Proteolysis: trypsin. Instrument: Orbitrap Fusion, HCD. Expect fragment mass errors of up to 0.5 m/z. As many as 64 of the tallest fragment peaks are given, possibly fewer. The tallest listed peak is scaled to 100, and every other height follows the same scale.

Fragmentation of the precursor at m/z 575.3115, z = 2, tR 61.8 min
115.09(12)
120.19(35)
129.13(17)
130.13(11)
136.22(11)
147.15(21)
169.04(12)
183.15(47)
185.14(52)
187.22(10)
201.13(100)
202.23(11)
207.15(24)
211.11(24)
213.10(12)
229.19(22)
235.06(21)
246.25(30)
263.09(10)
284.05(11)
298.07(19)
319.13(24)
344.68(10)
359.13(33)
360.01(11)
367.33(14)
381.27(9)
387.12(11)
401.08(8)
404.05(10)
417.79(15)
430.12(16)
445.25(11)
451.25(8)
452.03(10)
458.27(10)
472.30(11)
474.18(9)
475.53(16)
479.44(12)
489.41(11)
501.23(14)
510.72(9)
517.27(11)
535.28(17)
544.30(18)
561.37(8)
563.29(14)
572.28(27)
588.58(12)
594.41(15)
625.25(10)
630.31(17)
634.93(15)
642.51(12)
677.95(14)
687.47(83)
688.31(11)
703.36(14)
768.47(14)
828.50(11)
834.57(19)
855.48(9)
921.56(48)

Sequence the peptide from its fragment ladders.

Neutral mass 1148.608 Da (precursor m/z 575.3115, 2+).

We read the y series from the C-terminus, starting from water plus a proton (19.018):
y1 147.15: +128.13 = K/Q
y2 246.25: +99.10 = V
y3 359.13: +112.88 = L/I
y? 572.28: +213.15 = a mass that would fit G + R, or N + V
y? 687.47: +115.19 = D
y? 834.57: +147.10 = F
y? 921.56: +86.99 = S
Delta mass, final y ion to intact peptide (MH+): 228.06 = a mass that would fit D + L/I, or E + V, or M + P, or N + N

What the steps support is (228.06 Da)SFD(213.15 Da)LV(K/Q); they leave the rest open. Each L may be isoleucine.

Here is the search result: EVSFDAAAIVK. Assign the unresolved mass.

EV weighs 228.111, for the gap of 228.06.
AAA weighs 213.111, for the gap of 213.15.
Calculated mass 1148.608 Da; observed 1148.608 Da.

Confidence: 99%
Peak labels: 120.19 immonium F, 129.13 y1-H2O, 147.15 y1, 201.13 a2, 211.11 b2-H2O, 229.19 b2, 246.25 y2, 359.13 y3, 360.01 y3 13C, 417.79 y8++, 445.25 b4-H2O, 572.28 y6, 687.47 y7, 688.31 y7 13C, 834.57 y8, 921.56 y9